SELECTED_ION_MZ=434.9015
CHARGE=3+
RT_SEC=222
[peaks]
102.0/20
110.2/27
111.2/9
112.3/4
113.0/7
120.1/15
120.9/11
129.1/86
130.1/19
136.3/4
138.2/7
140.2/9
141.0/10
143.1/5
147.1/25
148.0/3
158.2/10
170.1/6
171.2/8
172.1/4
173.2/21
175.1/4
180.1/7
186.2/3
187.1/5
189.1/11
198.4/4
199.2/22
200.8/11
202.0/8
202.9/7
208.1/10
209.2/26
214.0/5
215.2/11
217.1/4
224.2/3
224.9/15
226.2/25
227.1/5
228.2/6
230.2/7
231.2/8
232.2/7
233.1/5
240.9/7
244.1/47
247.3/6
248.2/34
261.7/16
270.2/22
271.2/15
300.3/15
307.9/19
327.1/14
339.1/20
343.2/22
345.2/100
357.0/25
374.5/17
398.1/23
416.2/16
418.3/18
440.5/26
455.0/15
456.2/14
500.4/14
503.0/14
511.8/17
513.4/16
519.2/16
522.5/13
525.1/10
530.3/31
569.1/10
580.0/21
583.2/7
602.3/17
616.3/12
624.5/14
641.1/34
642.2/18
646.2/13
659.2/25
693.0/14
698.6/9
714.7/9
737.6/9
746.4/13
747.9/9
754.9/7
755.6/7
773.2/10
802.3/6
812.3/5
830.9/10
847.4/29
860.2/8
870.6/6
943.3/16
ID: VDKITSENAPTK
Reliability: confident, 99%
PTMs: none
Molecular formula: C55H95N15O21
Calculated monoisotopic mass: 1301.6827 Da
Explained intensity: 27%
Cleavages seen: 9 of 11
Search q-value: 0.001
Peak assignments:
y3+	345.2
y1-H2O+	129.1
y2+	248.2
y5+	530.3
y8+	847.4
y1+	147.1
b3+	343.2
y3++	173.2
y11++	602.3
y4+	416.2
y7+	746.4
y2-H2O+	230.2
a2+	187.1

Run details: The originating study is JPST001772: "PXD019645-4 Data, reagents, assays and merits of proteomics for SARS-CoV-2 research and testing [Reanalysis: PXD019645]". Digest: trypsin. Acquisition was done on Orbitrap Fusion Lumos. Expect fragment mass errors of up to 0.5 m/z.